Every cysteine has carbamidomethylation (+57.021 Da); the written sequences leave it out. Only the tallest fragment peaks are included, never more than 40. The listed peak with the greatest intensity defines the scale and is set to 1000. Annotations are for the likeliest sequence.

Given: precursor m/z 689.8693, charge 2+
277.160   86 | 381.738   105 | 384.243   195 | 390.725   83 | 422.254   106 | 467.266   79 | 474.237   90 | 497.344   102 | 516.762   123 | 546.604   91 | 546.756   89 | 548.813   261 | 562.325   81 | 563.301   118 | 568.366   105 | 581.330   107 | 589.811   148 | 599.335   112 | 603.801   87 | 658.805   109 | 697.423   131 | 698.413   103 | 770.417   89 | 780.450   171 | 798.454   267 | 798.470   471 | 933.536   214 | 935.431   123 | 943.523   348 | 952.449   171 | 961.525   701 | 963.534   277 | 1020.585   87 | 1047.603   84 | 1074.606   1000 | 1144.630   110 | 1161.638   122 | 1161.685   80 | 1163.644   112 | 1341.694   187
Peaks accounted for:
b(3)	384.243
b(7)-H2O++	390.725
b(5)	568.366
b(10)++	581.330
b(7)-H2O	780.450
b(7)	798.454
b(8)-H2O	943.523
b(8)	961.525
b(9)	1074.606
b(10)-NH3	1144.630
b(10)	1161.638
Potential peptides: {"RVQLAETYLSQA": "secure, 99%"}
Modifications: none | Cleavages seen: 6 of 11 | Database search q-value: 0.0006 | Observed mass: 1377.724 Da | Specificity: one end was not made by the enzyme | Order taken from the database: R1-Q3, L4-A5, E6-T7, Q11-A12

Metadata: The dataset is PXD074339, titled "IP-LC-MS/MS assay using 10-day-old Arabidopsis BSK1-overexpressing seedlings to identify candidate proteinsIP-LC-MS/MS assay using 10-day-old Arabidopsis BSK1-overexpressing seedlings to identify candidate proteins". Origin (species): Arabidopsis thaliana. Experimental condition: material: seedlings; time: 10 days; extract: anti-GFP immunoprecipitation. Proteins were digested with trypsin. Instrument and fragmentation method: timsTOF Pro, CID.